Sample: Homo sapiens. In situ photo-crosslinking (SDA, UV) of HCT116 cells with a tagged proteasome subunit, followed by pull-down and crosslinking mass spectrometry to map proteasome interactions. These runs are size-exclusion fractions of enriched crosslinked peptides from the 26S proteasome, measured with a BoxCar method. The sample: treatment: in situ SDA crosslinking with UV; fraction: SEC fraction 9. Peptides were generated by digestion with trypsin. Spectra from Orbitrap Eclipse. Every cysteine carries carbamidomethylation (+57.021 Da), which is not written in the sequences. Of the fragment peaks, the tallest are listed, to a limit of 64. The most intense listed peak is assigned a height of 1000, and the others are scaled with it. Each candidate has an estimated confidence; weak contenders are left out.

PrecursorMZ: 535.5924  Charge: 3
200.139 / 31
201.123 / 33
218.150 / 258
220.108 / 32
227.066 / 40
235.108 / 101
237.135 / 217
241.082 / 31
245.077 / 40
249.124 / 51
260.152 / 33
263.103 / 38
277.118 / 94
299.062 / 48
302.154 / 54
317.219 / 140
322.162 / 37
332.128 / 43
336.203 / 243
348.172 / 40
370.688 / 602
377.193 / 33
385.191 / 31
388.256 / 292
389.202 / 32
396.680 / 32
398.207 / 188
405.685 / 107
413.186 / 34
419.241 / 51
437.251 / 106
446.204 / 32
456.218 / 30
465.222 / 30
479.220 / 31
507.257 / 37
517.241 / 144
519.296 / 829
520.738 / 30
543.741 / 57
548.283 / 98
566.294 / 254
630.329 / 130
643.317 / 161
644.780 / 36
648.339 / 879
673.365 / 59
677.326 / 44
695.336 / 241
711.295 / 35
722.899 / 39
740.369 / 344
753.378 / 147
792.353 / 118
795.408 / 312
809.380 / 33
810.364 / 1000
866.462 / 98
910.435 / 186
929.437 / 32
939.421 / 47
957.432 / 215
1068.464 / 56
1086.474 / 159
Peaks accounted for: 218.150 [y2], 317.219 [y3], 388.256 [y4], 519.296 [y5], 260.152 [y5++], 648.339 [y6], 795.408 [y7], 398.207 [y7++], 910.435 [y8], 237.135 [b2], 336.203 [b3], 437.251 [b4], 566.294 [b5], 695.336 [b6], 348.172 [b6++], 810.364 [b7], 405.685 [b7++], 957.432 [b8], 479.220 [b8++], 1086.474 [b9], 543.741 [b9++], 644.780 [b11++], 200.139 [y2-H2O], 201.123 [y2-NH3], 630.329 [y6-H2O], 389.202 [y7-H2O++], 419.241 [b4-H2O], 548.283 [b5-H2O], 677.326 [b6-H2O], 792.353 [b7-H2O], 396.680 [b7-H2O++], 939.421 [b8-H2O], 1068.464 [b9-H2O], 929.437 [a8], 227.066 [ED-H2O internal], 235.108 [DF-CO internal], 245.077 [ED internal], 249.124 [FE-CO internal], 263.103 [DF internal], 277.118 [FE internal], 302.154 [MAV internal], 332.128 [EMA internal]
Putative IDs:
- VHVTQ(deam)EDFEMAVAK: probable, 95%
Mods: deamidation on Q5
Theoretical neutral mass: 1603.7552 Da
Share of listed intensity explained: 77%
Bond coverage: 11 of 13
Organism: Homo sapiens